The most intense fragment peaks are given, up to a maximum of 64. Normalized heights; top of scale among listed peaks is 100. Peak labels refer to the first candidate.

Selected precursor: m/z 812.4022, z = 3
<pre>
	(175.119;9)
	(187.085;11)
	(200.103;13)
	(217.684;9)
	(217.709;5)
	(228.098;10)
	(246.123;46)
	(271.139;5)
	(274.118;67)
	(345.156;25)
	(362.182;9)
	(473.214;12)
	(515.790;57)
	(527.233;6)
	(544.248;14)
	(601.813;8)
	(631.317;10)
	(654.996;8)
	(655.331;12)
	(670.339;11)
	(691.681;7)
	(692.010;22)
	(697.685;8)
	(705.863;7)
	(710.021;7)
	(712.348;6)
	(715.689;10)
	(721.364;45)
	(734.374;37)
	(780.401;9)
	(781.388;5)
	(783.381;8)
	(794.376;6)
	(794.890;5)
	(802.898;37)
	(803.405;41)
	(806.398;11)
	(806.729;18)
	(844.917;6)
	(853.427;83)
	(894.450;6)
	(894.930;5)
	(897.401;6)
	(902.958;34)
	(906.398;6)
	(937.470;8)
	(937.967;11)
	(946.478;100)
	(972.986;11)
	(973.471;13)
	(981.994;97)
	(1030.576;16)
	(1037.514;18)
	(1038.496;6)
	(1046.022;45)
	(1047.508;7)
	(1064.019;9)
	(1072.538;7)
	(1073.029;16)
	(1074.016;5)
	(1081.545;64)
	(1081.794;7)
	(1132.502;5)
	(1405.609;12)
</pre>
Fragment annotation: y1 +R (175.12) | y10 (1030.58) | y10(2+) (515.79) | y12(2+) +GD (601.81) | y13(2+) +H (670.34) | y14(2+) +A (705.86) | y15(2+) +G (734.37) | y16(2+) +H (802.90) | y17(2+) +T (853.43) | y18(2+) +V (902.96) | y19(2+) +S (946.48) | y20(2+) +A (981.99) | y21(2+) +Q (1046.02) | y21(3+) (697.69) | y22(2+) +A (1081.55) | y22(3+) (721.36) | b2 +SW (274.12) | b3 +A (345.16) | b4 +Q (473.21) | b5 +A (544.25) | b14 (1405.61) | y17-NH3(2+) (844.92) | y18-NH3(2+) (894.45) | y19-H2O(2+) (937.47) | y19-NH3(2+) (937.97) | y20-H2O(2+) (972.99) | y20-NH3(2+) (973.47) | y21-NH3(2+) (1037.51) | y22-H2O(2+) (1072.54) | y22-NH3(2+) (1073.03) | b7-H2O (712.35) | a2 (246.12) | precursor-H2O(3+) (806.40) | precursor-NH3(3+) (806.73) | int AQ (200.10) | int AQA (271.14) | y16(2+) M+1 (803.41)
Suggested sequence: SWAQASVTHGAHGDGGRASNLLSR, high
Modifications: none
Formula: C101H159N37O34
Theoretical neutral mass: 2434.1850 Da
Error: -0.1 ppm
Backbone bonds with an ion: 13 of 23
Taxon: Mus musculus
Measured neutral mass: 2434.185 Da

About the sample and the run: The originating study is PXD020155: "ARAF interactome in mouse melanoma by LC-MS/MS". Sample from Mus musculus. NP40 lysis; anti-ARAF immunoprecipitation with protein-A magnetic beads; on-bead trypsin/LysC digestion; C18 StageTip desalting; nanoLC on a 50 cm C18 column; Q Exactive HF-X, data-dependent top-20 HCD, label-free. The sample: strain: NRAS-mutated mouse melanoma cells; material: cultured melanoma cells; medium: HAM F-12 with 10% fetal bovine serum; extract: anti-ARAF immunoprecipitation, on-bead tryptic digest. Digestion protease: trypsin. Mass spectrometer: Q Exactive HF-X. Fragmentation method: HCD.